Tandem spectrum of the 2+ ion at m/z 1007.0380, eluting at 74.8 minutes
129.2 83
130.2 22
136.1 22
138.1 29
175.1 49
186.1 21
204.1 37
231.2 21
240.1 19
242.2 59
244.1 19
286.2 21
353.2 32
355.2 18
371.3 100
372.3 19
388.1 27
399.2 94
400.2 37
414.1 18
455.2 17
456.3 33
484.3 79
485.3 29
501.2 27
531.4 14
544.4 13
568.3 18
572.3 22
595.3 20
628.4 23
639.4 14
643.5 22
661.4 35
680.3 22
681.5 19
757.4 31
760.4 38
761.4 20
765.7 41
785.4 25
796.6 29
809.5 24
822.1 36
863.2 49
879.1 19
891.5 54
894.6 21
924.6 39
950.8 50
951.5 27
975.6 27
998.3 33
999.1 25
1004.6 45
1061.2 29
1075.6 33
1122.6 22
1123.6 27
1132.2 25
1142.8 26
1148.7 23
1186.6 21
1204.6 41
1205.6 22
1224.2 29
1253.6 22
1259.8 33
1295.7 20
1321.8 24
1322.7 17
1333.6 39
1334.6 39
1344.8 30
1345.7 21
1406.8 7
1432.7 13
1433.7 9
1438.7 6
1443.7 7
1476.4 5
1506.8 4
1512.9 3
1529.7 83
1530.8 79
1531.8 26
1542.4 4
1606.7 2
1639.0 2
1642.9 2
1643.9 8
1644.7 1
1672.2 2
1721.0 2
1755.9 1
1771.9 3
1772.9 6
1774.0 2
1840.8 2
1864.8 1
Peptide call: LKELPVEEALMVNLGSDR
Conf.: 99%
Formula: C87H149N23O29S
Precursor error: +0.1 ppm
Intensity explained: 46%
Backbone bonds with an ion: 13 of 17
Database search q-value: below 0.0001
Neutral mass: 2012.061 Da
Labelled peaks:
- 371.3: b_3
- 1529.7: y_14
- 1530.8: y_14 isotope
- 484.3: b_4
- 242.2: b_2
- 891.5: y_8
- 950.8: y_17^2
- 175.1: y_1
- 1004.6: y_9
- 765.7: y_14^2
- 1204.6: y_11
- 1333.6: y_12
- 760.4: y_7
- 822.1: y_15^2
- 661.4: y_6
- 456.3: a_4
- 998.3: precursor-H2O^2
- 1075.6: y_10
- 353.2: b_3-H2O
- 485.3: b_4 isotope
- 809.5: b_7
- 680.3: b_6
- 1122.6: b_10
- 1253.6: b_11
- 1205.6: y_11 isotope
- 1186.6: y_11-H2O
- 761.4: y_7 isotope
- 372.3: b_3 isotope
- 1432.7: y_13
- 1433.7: y_13 isotope
- 1771.9: y_16
- 1512.9: y_14-NH3
- 1642.9: y_15

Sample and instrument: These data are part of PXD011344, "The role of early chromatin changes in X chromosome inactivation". Sample: Mus musculus. Protease: trypsin. Fragmentation by HCD; spectra measured on Orbitrap Fusion. The fragment scans are low resolution (about ±0.5 m/z).